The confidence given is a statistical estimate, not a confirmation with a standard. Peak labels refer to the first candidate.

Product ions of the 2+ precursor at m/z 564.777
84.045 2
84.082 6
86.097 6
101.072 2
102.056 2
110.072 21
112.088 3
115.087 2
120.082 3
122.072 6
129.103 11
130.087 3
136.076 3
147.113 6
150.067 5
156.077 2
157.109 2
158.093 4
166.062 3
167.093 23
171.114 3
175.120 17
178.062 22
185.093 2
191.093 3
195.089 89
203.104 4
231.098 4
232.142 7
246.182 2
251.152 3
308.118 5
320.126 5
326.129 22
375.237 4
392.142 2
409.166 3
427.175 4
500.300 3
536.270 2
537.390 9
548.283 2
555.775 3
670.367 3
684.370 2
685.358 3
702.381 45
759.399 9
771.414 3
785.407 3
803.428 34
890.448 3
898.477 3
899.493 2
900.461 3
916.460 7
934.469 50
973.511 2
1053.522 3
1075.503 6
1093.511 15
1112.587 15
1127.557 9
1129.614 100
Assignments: 175.120 y1, 375.237 y3, 702.381 y6, 803.428 y7, 934.469 y8, 536.270 y9²⁺, 195.089 b2, 326.129 b3, 427.175 b4, 157.109 y1-H2O, 158.093 y1-NH3, 684.370 y6-H2O, 685.358 y6-NH3, 916.460 y8-H2O, 1053.522 y9-H2O, 308.118 b3-H2O, 409.166 b4-H2O, 167.093 a2, 555.775 p-H2O²⁺, 203.104 TE-CO internal, 231.098 TE internal, 84.045 immonium E-H2O, 102.056 immonium E, 110.072 immonium H, 112.088 immonium R-NH3
ID: GHMTPTEVTR (0.99)
Modifications: none; Intensity explained: 55%; Bonds covered: 6 of 9; Taxon: Streptomyces rimosus; Neutral mass: 1127.539 Da; Order not shown by the fragments: P5-E7, V8-T9

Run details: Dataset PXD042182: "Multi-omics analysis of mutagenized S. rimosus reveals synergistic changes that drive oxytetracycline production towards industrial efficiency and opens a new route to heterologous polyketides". The sample originates from Streptomyces rimosus subsp. rimosus. The sample: material: cells. The proteins had been digested by trypsin. Measurements were performed with Q Exactive HF as the instrument. Peaks come from MaxQuant's processed lists, in which most multiply charged fragments are given as 1+.